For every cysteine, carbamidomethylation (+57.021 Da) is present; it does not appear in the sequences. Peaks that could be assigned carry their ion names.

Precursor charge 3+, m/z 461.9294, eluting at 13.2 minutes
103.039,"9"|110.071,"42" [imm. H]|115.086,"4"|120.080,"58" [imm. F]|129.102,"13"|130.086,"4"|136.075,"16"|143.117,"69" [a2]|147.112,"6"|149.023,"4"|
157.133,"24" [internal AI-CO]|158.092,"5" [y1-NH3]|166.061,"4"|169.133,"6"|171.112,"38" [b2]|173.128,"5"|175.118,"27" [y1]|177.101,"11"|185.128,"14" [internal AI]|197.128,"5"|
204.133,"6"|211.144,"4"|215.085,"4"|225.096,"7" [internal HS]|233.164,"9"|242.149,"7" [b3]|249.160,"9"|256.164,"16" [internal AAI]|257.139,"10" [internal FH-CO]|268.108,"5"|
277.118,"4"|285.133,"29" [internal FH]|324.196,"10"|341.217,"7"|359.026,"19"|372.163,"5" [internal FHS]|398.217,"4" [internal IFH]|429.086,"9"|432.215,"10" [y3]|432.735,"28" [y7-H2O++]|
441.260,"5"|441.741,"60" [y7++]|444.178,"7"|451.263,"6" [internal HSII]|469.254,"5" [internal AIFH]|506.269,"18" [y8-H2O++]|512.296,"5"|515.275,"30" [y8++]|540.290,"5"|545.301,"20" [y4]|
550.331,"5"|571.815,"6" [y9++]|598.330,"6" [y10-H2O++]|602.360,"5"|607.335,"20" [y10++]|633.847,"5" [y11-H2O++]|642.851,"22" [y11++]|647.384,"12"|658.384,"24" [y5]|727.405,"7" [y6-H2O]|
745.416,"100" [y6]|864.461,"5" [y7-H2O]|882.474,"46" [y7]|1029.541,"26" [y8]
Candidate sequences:
* VAAIFHSIIQER, probability 0.99
Mods: none | Elemental formula: C63H102N18O17 | Calculated mass: 1382.7670 Da | Precursor mass error: -0.5 ppm | Matched intensity: 79% | Bonds covered: 10 of 11 | Source protein: Probable lanosterol 14-alpha demethylase (cyp51, Q1ZXH9) | Residues: 225-236 | Measured neutral mass: 1382.766 Da | Residues the ladder does not order: Q10-E11

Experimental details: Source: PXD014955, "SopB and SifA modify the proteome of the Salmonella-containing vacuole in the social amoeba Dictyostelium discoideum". Species listed for the study: Dictyostelium discoideum and Salmonella enterica subsp. enterica serovar Typhimurium str. 14028S. Conditions of this sample: fraction: gel slice 6. Peptides were produced with trypsin as the protease. Fragment spectra were generated by HCD and measured on Q Exactive.